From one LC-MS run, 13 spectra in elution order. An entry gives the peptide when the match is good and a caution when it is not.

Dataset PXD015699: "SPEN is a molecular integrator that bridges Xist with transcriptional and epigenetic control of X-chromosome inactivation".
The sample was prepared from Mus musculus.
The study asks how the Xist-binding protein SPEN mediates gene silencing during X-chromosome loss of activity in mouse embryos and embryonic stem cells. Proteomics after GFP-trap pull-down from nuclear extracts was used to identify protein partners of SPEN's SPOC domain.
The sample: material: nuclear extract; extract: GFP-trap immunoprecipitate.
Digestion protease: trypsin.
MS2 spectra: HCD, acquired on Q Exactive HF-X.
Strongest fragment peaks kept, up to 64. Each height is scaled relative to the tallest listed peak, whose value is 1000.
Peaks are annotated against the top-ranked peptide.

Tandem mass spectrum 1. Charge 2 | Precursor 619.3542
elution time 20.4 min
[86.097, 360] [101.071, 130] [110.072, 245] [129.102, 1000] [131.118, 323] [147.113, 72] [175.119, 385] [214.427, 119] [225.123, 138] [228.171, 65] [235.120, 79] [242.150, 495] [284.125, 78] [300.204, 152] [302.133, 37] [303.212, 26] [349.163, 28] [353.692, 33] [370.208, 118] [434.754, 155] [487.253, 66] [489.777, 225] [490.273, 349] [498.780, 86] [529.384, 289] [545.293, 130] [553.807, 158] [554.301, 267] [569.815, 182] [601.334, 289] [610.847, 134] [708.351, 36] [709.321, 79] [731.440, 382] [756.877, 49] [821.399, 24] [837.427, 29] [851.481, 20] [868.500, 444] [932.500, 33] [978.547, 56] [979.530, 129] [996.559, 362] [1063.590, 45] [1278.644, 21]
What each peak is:
m/z 175.119: y1 +R
m/z 529.384: y4 +KII
m/z 731.440: y6 +SD
m/z 868.500: y7 +H
m/z 434.754: y7 2+
m/z 996.559: y8 +Q
m/z 498.780: y8 2+
m/z 242.150: b2 +LQ
m/z 370.208: b3 +Q
m/z 709.321: b6 +HSD
m/z 837.427: b7 +K
m/z 1063.590: b9 +II
m/z 851.481: y7-NH3
m/z 978.547: y8-H2O
m/z 979.530: y8-NH3
m/z 489.777: y8-H2O 2+
m/z 490.273: y8-NH3 2+
m/z 553.807: y9-H2O 2+
m/z 554.301: y9-NH3 2+
m/z 225.123: b2-NH3
m/z 932.500: b8-H2O
m/z 610.847: p-NH3 2+
m/z 86.097: Imm-L/I
m/z 101.071: Imm-Q
m/z 110.072: Imm-H
Ranked matches:
- LQQHSDKIIR - 99%

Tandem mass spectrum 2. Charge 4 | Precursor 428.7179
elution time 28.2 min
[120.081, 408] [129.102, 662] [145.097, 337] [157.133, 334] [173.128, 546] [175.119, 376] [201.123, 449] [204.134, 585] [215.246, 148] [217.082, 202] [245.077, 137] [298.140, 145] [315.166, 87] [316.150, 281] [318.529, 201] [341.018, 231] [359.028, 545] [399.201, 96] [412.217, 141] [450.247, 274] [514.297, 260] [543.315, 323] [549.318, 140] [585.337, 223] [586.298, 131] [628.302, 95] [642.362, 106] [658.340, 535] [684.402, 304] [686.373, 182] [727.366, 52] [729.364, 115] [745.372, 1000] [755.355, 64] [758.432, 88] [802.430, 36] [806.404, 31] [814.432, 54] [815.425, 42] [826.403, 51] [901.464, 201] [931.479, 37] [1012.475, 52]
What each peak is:
m/z 399.201: y3 +HDK
m/z 628.302: y5 +TQ
m/z 729.364: y6 +T
m/z 826.403: y7 +P
m/z 1012.475: y9 +DA
m/z 217.082: b2 +TD
m/z 815.425: b7
m/z 129.102: y1-H2O
Ranked matches:
- TDELIKDAPTTQHDK - 90%
Looks chimeric with: LAAQSQHVGFAR/3 at m/z 428.90, with y1 175.119, y4 450.247, y5 549.318, y6 686.373, y7 814.432, y8 901.464

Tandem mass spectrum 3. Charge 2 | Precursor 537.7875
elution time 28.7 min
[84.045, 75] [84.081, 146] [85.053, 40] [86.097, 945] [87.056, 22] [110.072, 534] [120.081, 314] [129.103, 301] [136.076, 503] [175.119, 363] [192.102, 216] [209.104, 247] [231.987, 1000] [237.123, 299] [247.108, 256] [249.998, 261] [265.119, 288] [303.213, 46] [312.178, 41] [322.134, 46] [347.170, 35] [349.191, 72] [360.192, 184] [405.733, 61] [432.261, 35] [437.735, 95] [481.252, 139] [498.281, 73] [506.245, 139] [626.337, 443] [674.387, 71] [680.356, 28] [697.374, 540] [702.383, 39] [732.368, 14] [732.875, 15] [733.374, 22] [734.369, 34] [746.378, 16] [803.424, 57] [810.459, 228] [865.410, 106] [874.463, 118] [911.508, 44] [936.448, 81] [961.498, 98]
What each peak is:
m/z 175.119: y1 +R
m/z 312.178: y2 +H
m/z 498.281: y4 +SV
m/z 626.337: y6 +GA
m/z 697.374: y7 +A
m/z 349.191: y7 2+
m/z 810.459: y8 +I
m/z 405.733: y8 2+
m/z 911.508: y9 +T
m/z 265.119: b2 +YT
m/z 481.252: y4-NH3
m/z 247.108: b2-H2O
m/z 360.192: b3-H2O
m/z 237.123: a2
m/z 86.097: Imm-L/I
m/z 110.072: Imm-H
m/z 136.076: Imm-Y
Ranked matches:
- YTIAGASVHR - 99%

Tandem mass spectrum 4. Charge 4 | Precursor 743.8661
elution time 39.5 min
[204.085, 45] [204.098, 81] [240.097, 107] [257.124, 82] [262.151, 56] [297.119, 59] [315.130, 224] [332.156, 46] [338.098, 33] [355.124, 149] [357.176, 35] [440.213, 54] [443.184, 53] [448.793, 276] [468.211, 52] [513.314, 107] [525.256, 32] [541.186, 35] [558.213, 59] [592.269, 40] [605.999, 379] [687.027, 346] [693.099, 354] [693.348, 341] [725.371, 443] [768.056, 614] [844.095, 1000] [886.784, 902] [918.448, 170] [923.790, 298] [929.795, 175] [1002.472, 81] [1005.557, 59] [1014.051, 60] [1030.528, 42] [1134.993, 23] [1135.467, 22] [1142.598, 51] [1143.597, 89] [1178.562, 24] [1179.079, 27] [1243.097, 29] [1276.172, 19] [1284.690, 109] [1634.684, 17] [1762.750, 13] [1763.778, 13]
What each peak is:
m/z 448.793: y7 2+
m/z 513.314: y8 2+ +E
m/z 605.999: y15 3+
m/z 687.027: y17 3+ +QD
m/z 725.371: y18 3+ +D
m/z 768.056: y19 3+ +Q
m/z 844.095: y21 3+ +DL
m/z 886.784: y22 3+ +Q
m/z 315.130: b3 +DAQ
m/z 443.184: b4 +Q
m/z 558.213: b5 +D
m/z 1634.684: b14
m/z 297.119: b3-H2O
m/z 541.186: b5-NH3
m/z 257.124: int QQ
m/z 357.176: int QDL
Ranked matches:
- DAQQDLQDQDYRTGPSEEKPNRLIR - 90%

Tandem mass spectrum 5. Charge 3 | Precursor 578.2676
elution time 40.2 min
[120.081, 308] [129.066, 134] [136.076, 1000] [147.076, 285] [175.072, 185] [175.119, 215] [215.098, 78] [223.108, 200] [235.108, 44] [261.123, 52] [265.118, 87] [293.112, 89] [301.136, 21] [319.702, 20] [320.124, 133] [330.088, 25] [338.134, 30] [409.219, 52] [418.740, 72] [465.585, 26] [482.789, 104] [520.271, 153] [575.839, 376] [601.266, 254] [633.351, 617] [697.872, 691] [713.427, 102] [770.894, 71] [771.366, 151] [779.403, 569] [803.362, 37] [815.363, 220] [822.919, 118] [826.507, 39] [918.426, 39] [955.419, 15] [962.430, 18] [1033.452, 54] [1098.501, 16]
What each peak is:
m/z 175.119: y1 +R
m/z 409.219: y3 +FS
m/z 771.366: y7
m/z 918.426: y8 +F
m/z 1033.452: y9 +D
m/z 601.266: b5
m/z 301.136: b5 2+
m/z 815.363: b7 +VD
m/z 962.430: b8 +F
m/z 235.108: b4-NH3 2+
m/z 120.081: Imm-F
Ranked matches:
- NRTNDVDFSSSTFSR - 90%

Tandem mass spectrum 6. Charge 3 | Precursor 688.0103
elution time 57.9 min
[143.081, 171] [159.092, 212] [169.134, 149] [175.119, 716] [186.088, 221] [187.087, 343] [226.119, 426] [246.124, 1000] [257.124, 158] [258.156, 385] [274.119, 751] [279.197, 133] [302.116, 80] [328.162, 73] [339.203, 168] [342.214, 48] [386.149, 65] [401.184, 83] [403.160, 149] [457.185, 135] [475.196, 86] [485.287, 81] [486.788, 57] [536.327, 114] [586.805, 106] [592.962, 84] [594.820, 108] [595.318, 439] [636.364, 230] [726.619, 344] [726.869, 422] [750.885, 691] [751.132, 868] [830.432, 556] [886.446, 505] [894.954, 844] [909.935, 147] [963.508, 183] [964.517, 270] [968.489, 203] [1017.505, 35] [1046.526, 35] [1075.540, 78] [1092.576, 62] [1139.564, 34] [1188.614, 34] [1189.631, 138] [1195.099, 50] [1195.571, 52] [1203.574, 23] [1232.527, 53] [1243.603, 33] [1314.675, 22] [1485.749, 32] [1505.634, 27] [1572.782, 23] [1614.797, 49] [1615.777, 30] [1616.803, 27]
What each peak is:
m/z 175.119: y1 +R
m/z 279.197: y4 2+ +LIR
m/z 486.788: y8 2+
m/z 536.327: y9 2+ +V
m/z 636.364: y11 2+ +AE
m/z 830.432: y14 2+ +EQM
m/z 894.954: y15 2+ +E
m/z 274.119: b2 +SW
m/z 403.160: b3 +E
m/z 1505.634: b13
m/z 886.446: y15-NH3 2+
m/z 246.124: a2
m/z 159.092: Imm-W
Ranked matches:
- SWEEQMAEVGRSDLIRR - 90%

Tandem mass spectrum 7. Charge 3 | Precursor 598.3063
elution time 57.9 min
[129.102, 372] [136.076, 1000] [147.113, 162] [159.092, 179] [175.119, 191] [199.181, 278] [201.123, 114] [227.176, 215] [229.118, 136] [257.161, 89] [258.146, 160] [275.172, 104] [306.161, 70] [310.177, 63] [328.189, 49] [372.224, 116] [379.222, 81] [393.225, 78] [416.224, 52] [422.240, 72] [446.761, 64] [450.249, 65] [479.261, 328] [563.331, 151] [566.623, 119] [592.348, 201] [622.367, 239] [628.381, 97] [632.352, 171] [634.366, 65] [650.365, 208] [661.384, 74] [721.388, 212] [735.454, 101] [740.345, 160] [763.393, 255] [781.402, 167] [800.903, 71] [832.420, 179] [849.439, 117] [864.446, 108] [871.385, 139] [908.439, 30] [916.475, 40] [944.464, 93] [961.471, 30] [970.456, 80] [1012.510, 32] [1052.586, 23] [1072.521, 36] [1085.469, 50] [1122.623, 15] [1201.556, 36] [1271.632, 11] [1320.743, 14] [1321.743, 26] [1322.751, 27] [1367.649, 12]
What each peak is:
m/z 147.113: y1 +K
m/z 275.172: y2 +Q
m/z 422.240: y3 +F
m/z 479.261: y4 +G
m/z 592.348: y5 +I
m/z 721.388: y6 +E
m/z 849.439: y7 +Q
m/z 1012.510: y8 +Y
m/z 393.225: b4
m/z 450.249: b5 +G
m/z 563.331: b6 +L
m/z 650.365: b7 +S
m/z 781.402: b8 +M
m/z 944.464: b9 +Y
m/z 1072.521: b10 +Q
m/z 1201.556: b11 +E
m/z 129.102: y1-H2O
m/z 257.161: y2-H2O
m/z 258.146: y2-NH3
m/z 832.420: y7-NH3
m/z 416.224: y7-H2O 2+
m/z 632.352: b7-H2O
m/z 763.393: b8-H2O
m/z 622.367: a7
m/z 916.475: a9
m/z 201.123: int LS
m/z 136.076: Imm-Y
Ranked matches:
- AAIHGLSMYQEIGFQK - 99%

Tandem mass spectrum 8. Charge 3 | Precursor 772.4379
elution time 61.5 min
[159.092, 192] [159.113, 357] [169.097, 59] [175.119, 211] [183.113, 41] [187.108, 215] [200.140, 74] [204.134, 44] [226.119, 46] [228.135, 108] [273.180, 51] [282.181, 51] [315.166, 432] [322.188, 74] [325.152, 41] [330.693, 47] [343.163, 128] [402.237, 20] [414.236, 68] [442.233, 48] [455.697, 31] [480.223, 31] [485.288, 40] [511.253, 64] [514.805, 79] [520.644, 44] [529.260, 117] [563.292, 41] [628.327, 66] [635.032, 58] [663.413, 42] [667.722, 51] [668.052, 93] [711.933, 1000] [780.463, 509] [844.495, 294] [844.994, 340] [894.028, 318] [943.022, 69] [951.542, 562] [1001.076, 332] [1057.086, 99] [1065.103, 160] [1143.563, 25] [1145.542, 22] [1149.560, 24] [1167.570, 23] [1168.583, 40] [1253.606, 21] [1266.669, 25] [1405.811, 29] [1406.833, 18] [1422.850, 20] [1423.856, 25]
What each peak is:
m/z 175.119: y1 +R
m/z 563.292: y4 +PYQ
m/z 514.805: y8 2+
m/z 663.413: y11 2+ +ALI
m/z 1422.850: y12 +P
m/z 711.933: y12 2+
m/z 780.463: y13 2+ +H
m/z 844.495: y14 2+ +Q
m/z 894.028: y15 2+ +V
m/z 951.542: y16 2+ +D
m/z 1001.076: y17 2+ +V
m/z 667.722: y17 3+
m/z 1065.103: y18 2+ +Q
m/z 187.108: b2 +SV
m/z 315.166: b3 +Q
m/z 414.236: b4 +V
m/z 529.260: b5 +D
m/z 628.327: b6 +V
m/z 943.022: y16-NH3 2+
m/z 169.097: b2-H2O
m/z 511.253: b5-H2O
m/z 159.113: a2
m/z 200.140: int VQ-CO
m/z 228.135: int VQ
m/z 282.181: int PAL
m/z 343.163: int QVD
m/z 442.233: int VQVD
m/z 480.223: int DVQH
m/z 668.052: y17 3+ isotope
m/z 844.994: y14 2+ isotope
m/z 1423.856: y12 isotope
Ranked matches:
- SVQVDVQHPALIPVLRPYQR - 99%

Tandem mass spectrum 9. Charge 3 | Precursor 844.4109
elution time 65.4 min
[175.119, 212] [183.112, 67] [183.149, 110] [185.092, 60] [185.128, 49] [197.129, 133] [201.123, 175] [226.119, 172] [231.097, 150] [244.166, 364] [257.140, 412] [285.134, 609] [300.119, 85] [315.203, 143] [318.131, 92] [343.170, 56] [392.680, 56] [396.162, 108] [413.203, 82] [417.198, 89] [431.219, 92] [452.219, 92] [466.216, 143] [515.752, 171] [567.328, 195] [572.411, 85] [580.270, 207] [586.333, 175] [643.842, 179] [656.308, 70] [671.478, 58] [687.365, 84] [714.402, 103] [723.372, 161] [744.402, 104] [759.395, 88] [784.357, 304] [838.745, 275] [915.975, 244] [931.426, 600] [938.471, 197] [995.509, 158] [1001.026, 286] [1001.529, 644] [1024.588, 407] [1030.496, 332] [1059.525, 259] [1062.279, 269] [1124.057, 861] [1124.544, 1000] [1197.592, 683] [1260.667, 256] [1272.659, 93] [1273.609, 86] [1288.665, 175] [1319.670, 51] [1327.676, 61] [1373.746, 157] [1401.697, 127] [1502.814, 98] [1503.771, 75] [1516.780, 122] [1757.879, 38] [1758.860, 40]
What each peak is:
m/z 175.119: y1 +R
m/z 744.402: y6
m/z 1001.529: y8 +KE
m/z 643.842: y10 2+ +RE
m/z 1401.697: y11 +D
m/z 938.471: y15 2+
m/z 1059.525: y17 2+ +EL
m/z 1124.057: y18 2+ +E
m/z 1197.592: y19 2+ +F
m/z 285.134: b2 +HF
m/z 656.308: b5 +EEL
m/z 396.162: b3-H2O
m/z 257.140: a2
m/z 838.745: p-NH3 3+
Ranked matches:
- HFEELETIMDREKEALEQQR - 90%

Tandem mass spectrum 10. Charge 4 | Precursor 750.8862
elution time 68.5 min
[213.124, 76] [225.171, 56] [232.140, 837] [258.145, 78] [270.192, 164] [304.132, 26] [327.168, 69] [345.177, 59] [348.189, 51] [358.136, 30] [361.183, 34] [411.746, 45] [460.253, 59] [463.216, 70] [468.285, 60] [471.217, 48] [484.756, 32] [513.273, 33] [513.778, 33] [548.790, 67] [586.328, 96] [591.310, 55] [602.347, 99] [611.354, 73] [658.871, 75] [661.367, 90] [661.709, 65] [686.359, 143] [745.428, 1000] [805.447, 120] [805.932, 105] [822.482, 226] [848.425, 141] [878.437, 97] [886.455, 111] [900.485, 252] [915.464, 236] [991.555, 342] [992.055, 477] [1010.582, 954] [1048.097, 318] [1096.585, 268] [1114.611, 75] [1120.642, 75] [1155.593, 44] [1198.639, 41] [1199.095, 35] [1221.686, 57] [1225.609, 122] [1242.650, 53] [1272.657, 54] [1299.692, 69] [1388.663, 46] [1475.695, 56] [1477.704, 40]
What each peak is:
m/z 348.189: y3 +NSK
m/z 463.216: y4 +D
m/z 591.310: y5 +K
m/z 805.447: y7 +TL
m/z 484.756: y8 2+ +Y
m/z 513.273: y9 2+ +G
m/z 548.790: y10 2+ +A
m/z 1225.609: y11 +E
m/z 1388.663: y12 +Y
m/z 1475.695: y13 +S
m/z 848.425: y23 3+
m/z 258.145: b3 +SAV
m/z 345.177: b4 +S
m/z 327.168: b4-H2O
m/z 513.778: y9 2+ isotope
Ranked matches:
- SAVSINDQLVKEGLASYEAGYTLKDNSK - 90%

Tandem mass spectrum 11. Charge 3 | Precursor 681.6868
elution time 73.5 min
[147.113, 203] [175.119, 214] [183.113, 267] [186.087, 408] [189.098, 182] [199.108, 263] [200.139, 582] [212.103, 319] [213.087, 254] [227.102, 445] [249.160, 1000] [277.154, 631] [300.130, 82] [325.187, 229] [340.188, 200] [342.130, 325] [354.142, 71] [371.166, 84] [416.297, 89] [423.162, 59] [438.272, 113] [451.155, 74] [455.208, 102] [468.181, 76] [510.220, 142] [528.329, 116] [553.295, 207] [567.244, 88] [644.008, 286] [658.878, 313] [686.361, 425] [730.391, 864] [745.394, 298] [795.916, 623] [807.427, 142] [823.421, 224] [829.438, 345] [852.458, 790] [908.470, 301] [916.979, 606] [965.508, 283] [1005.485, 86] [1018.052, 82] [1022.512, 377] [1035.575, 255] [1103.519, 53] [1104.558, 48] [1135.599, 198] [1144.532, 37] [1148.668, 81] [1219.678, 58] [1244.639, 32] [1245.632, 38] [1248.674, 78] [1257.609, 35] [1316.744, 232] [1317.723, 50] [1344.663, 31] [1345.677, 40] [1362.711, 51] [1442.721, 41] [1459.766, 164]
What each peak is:
m/z 147.113: y1 +K
m/z 416.297: y3 +LR
m/z 807.427: y6 +MME
m/z 1022.512: y8 +NT
m/z 1248.674: y10 +LL
m/z 1362.711: y11 +N
m/z 1459.766: y12 +P
m/z 730.391: y12 2+
m/z 300.130: b4
m/z 371.166: b5 +A
m/z 908.470: b10
m/z 1135.599: b12 +LN
m/z 200.139: y3-NH3 2+
m/z 1005.485: y8-NH3
m/z 1345.677: y11-NH3
m/z 1442.721: y12-NH3
m/z 354.142: b5-NH3
m/z 468.181: b6-NH3
m/z 567.244: b7-NH3
m/z 325.187: int PNL
m/z 438.272: int PNLL
Ranked matches:
- GGGQANVPNLLNTMMELRK - 99%

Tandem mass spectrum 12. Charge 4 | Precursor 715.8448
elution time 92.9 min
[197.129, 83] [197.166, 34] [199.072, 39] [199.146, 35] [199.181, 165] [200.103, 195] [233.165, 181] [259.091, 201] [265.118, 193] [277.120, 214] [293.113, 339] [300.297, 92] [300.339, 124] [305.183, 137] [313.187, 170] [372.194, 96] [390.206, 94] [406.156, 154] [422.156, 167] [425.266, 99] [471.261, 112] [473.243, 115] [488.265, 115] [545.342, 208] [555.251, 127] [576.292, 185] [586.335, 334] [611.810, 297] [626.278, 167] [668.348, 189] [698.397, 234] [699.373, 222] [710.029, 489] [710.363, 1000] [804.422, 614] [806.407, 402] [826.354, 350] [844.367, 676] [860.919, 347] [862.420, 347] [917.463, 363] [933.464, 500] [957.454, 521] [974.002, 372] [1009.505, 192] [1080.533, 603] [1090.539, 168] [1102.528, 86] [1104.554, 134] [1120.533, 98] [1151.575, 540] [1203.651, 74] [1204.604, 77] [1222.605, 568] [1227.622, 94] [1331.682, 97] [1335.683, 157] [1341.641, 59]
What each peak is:
m/z 545.342: y5
m/z 804.422: y8 +GSD
m/z 933.464: y9 +E
m/z 1080.533: y10 +F
m/z 1151.575: y11 +A
m/z 576.292: y11 2+
m/z 1222.605: y12 +A
m/z 611.810: y12 2+
m/z 1335.683: y13 +L
m/z 668.348: y13 2+
m/z 806.407: y15 2+ +EF
m/z 844.367: b8
m/z 957.454: b9 +I
m/z 1120.533: b10 +Y
m/z 1204.604: y12-H2O
m/z 862.420: y16-NH3 2+
m/z 555.251: b5-H2O
m/z 626.278: b6-H2O
m/z 826.354: b8-H2O
m/z 259.091: int EE
m/z 265.118: int YE-CO
m/z 277.120: int EF
m/z 293.113: int YE
m/z 372.194: int EFL-H2O
m/z 390.206: int EFL
m/z 422.156: int YEE
Ranked matches:
- EDEKAAAEIYEEFLAAFEGSDGNKVK - 90%

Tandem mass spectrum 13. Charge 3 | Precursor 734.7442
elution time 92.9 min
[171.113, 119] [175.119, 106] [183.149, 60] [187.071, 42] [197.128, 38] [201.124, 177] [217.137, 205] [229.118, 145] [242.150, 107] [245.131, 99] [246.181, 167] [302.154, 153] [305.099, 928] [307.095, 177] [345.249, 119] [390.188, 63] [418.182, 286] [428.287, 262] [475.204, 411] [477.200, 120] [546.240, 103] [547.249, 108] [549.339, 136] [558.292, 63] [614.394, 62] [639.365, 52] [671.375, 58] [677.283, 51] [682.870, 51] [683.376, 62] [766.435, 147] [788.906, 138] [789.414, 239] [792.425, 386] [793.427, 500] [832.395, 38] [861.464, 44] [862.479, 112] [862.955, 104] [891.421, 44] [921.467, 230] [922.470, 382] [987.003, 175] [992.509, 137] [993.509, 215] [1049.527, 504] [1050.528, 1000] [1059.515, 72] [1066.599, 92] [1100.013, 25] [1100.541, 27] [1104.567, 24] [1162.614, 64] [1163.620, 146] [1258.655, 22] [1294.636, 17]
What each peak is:
m/z 428.287: y4
m/z 614.394: y6 +SV
m/z 1066.599: y10
m/z 766.435: y15 2+
m/z 558.292: b6
m/z 671.375: b7 +L
m/z 201.124: y2-NH3
Ranked matches:
- STQAAVLPPASIGFTFSVPLAK - 60%
- none of these - 40%